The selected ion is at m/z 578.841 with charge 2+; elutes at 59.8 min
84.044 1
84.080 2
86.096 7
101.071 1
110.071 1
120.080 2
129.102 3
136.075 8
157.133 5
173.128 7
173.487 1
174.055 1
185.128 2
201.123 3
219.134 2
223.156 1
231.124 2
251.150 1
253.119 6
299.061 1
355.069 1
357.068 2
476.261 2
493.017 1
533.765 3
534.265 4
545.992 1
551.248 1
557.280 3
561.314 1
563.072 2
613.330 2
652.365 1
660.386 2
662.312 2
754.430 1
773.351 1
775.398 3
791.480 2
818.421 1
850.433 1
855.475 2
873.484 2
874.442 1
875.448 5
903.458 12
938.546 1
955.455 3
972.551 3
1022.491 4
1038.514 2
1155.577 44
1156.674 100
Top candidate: ALVEKHLFTV (confidence 0.90)
Modified residues: none
Monoisotopic mass: 1155.6652 Da
Intensity explained: 50%
Backbone bonds with an ion: 4 of 9
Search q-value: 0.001
Protein's organism: Homo sapiens
Observed mass: 1155.667 Da
Order not shown by the fragments: A1-L2, E4-L7, T9-V10
Fragment annotation:
- 84.044: imm. E-H2O
- 84.080: imm. K-NH3
- 86.096: imm. L/I
- 110.071: imm. H
- 120.080: imm. F
- 157.133: a2
- 185.128: b2
- 201.123: y2-H2O
- 219.134: y2
- 660.386: b6-H2O
- 791.480: b7
- 855.475: y7-H2O
- 873.484: y7
- 938.546: b8
- 972.551: y8
- 1156.674: p

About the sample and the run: Source organism: Homo sapiens. Experimental condition: run type: fraction series; strain: SK-N-MC expressing HLA-A*02:01; material: cells; health: Ewing sarcoma; treatment: untreated; extract: HLA class I peptides (bb7.2 immunoprecipitation); fraction: 4. No protease was added before measurement. Instrument of acquisition: Orbitrap Fusion.